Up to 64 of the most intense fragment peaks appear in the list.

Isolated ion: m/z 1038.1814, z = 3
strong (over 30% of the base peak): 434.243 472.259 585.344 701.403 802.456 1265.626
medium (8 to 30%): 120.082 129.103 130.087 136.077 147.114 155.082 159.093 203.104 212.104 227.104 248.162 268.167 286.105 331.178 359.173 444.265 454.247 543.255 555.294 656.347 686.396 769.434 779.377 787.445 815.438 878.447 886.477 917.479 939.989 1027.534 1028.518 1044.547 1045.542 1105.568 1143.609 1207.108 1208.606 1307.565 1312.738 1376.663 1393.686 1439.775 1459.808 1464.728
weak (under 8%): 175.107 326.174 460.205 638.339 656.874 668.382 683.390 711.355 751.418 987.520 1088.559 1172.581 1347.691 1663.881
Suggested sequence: TTPGGFLITEATGVSDTAQGYQDTPGIWTK
Confidence: strong
Other possibilities: none
Mods: none; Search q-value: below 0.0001; Source protein: 12-oxophytodienoate reductase 1 (OPR1, Q8LAH7); Position in protein: 54-83; Protein's organism: Arabidopsis thaliana; Measured neutral mass: 3111.522 Da; Order not fixed by the main ion series: P3-I8, T9-T17, P25-I27
Peak identities:
y6: 701.403
y3: 434.243
y11: 1265.626
int. PGGFL: 472.259
int. PGGFLI: 585.344
y7: 802.456
y8: 917.479
y2: 248.162
y9: 1045.542
y1: 147.114
y1-17: 130.087
y10: 1208.606
y1-18: 129.103
y9-17: 1028.518
int. PGI: 268.167
y12-17: 1376.663
imm(F): 120.082
imm(Y): 136.077
int. PGGF: 359.173
b8: 787.445
y12: 1393.686
b7-18: 656.347
b8-18: 769.434
int. PG: 155.082
y13: 1464.728
int. PGIWT: 555.294
int. PGG: 212.104
y9-18: 1027.534
b2: 203.104
int. PGIW: 454.247
imm(W): 159.093
b6-18: 543.255
a2: 175.107
y6-18: 683.390

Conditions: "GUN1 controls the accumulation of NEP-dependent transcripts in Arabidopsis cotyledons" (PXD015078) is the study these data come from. The sample was sourced from Arabidopsis thaliana. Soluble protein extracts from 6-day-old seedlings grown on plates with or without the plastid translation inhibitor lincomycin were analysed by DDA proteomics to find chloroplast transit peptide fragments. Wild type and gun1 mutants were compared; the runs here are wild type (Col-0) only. Sample conditions: strain: Col-0; genotype: wild type; material: seedlings (cotyledons); treatment: lincomycin; time: 6 days after sowing; extract: soluble protein fraction. For digestion, trypsin was used. Acquisition instrument: Q Exactive.